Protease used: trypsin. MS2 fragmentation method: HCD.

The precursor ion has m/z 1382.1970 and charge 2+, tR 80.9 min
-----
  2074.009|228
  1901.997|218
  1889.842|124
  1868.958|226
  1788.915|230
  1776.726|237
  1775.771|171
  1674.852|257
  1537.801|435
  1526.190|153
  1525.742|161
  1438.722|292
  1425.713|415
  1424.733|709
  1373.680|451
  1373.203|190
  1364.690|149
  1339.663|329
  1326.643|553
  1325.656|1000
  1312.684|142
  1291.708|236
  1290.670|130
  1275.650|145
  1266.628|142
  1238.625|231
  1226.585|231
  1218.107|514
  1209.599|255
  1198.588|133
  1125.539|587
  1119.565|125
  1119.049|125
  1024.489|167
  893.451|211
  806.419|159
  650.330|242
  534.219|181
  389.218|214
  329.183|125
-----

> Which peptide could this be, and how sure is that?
{"LTNPTYGDLNHLVSLTMSGVTTC[Carbamidomethyl]LR": "very strong"}

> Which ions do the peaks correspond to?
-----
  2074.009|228 ?
  1901.997|218 y17
  1889.842|124 ?
  1868.958|226 ?
  1788.915|230 y16
  1776.726|237 ?
  1775.771|171 ?
  1674.852|257 y15
  1537.801|435 y14
  1526.190|153 ?
  1525.742|161 ?
  1438.722|292 b13
  1425.713|415 ?
  1424.733|709 y13
  1373.680|451 prec-NH3++
  1373.203|190 prec-H2O++
  1364.690|149 ?
  1339.663|329 b12
  1326.643|553 ?
  1325.656|1000 y12
  1312.684|142 ?
  1291.708|236 ?
  1290.670|130 ?
  1275.650|145 ?
  1266.628|142 y23-NH3++
  1238.625|231 y11
  1226.585|231 b11
  1218.107|514 y22++
  1209.599|255 y22-NH3++
  1198.588|133 a11
  1125.539|587 y10
  1119.565|125 ?
  1119.049|125 y20++
  1024.489|167 y9
  893.451|211 y8
  806.419|159 y7
  650.330|242 y5
  534.219|181 internal PTYGD
  389.218|214 ?
  329.183|125 b3
-----

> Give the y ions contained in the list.
y5, y7, y8, y9, y10, y11, y12, y13, y14, y15, y16, y17, y20 and y22.

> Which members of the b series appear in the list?
b3, b11, b12 and b13.

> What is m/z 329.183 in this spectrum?
The annotation at m/z 329.183 is b3, which stands for the first 3 residues (LTN), charge 1+.

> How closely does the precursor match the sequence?
By calculation the m/z is 1382.1938, which means an error of +2.3 ppm.